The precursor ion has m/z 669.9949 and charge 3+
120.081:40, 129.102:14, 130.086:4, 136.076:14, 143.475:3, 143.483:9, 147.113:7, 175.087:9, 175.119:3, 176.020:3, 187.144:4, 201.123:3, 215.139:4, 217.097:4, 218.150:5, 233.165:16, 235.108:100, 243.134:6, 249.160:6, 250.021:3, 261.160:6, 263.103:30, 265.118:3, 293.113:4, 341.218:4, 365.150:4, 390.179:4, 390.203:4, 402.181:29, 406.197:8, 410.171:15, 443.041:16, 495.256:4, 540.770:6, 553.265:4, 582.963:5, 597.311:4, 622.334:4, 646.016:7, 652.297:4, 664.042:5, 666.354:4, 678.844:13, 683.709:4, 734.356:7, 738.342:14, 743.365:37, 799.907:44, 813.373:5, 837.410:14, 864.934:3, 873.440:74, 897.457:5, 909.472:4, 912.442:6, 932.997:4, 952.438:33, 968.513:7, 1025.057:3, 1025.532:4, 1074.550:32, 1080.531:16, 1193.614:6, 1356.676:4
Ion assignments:
  120.081 imm. F
  129.102 y1-H2O
  130.086 y1-NH3
  136.076 imm. Y
  147.113 y1
  201.123 y2-NH3
  215.139 internal-IE-CO
  218.150 y2
  233.165 internal-FI-CO
  235.108 a2
  243.134 internal-IE
  261.160 internal-FI
  263.103 b2
  265.118 internal-EY-CO
  293.113 internal-EY
  390.203 internal-FIE
  406.197 internal-IEY
  410.171 b3
  495.256 y4
  540.770 y9²⁺
  553.265 internal-FIEY
  597.311 y10²⁺
  652.297 b5
  678.844 y11²⁺
  734.356 y12-H2O²⁺
  738.342 y6
  743.365 y12²⁺
  799.907 y13²⁺
  837.410 y7
  864.934 y14-NH3²⁺
  873.440 y14²⁺
  952.438 y8
  1080.531 y9
  1193.614 y10
  1356.676 y11
Shortlist:
1. DFFIEYLKDVNENYAK, 0.99
Mods: none | Precursor mass error: +0.2 ppm | Backbone bonds with an ion: 12 of 15 | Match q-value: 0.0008 | Protein's organism: Caenorhabditis elegans | Precursor neutral mass: 2006.963 Da | Stretches of unproven order: D1-F2, N11-E12, N13-Y14

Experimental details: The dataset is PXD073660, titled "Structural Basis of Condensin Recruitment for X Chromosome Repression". Organism(s): Caenorhabditis elegans. Conditions of this sample: treatment: BS3 cross-linking; dose: 0.5 mM BS3; extract: in-gel trypsin digest of cross-linked bands. Peptides were produced with trypsin as the protease. Source instrument: Orbitrap Ascend.